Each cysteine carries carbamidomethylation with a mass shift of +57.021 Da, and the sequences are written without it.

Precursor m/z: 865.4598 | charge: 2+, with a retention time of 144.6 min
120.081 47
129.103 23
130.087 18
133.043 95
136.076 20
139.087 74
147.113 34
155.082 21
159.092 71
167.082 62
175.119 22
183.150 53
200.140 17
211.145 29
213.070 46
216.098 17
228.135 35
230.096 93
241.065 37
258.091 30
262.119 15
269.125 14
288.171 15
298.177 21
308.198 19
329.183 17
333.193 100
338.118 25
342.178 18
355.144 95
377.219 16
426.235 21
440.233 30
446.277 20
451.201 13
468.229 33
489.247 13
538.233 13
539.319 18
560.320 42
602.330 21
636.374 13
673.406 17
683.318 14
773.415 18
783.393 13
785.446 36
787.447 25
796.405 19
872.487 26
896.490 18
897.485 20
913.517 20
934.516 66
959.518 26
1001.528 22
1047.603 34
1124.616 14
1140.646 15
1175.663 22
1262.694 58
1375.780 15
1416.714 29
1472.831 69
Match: CPPLSQIFNINIWK
Posterior probability: 99%
PTMs: only the fixed ones | Theoretical neutral mass: 1728.9021 Da | Error: +1.7 ppm | Share of listed intensity explained: 69% | Organism: Dicentrarchus labrax | Measured neutral mass: 1728.905 Da
Interpreted peaks:
ion	m/z
immonium F	120.081
y1-H2O+	129.103
y1-NH3+	130.087
a1+	133.043
y1+	147.113
immonium W	159.092
internal-PL-CO	183.150
internal-NI-CO	200.140
internal-PL	211.145
internal-SQ	216.098
internal-NI	228.135
a2+	230.096
b2+	258.091
internal-FN	262.119
internal-PLS	298.177
internal-PPL	308.198
internal-LSQ	329.183
y2+	333.193
internal-NIN	342.178
b3+	355.144
internal-PLSQ	426.235
a4+	440.233
y3+	446.277
b4+	468.229
internal-FNIN	489.247
internal-PLSQI	539.319
y4+	560.320
internal-PPLSQI	636.374
y5+	673.406
b6+	683.318
y13++	785.446
y6+	787.447
b7+	796.405
y7+	934.516
y8+	1047.603
y9+	1175.663
y10+	1262.694
y11+	1375.780
y12+	1472.831

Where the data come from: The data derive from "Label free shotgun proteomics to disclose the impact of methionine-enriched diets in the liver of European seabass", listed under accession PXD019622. Derived from Dicentrarchus labrax. Conditions of this sample: material: liver; time: 85 days of feeding. The protease used was trypsin. The experiment used Q Exactive as its mass spectrometer.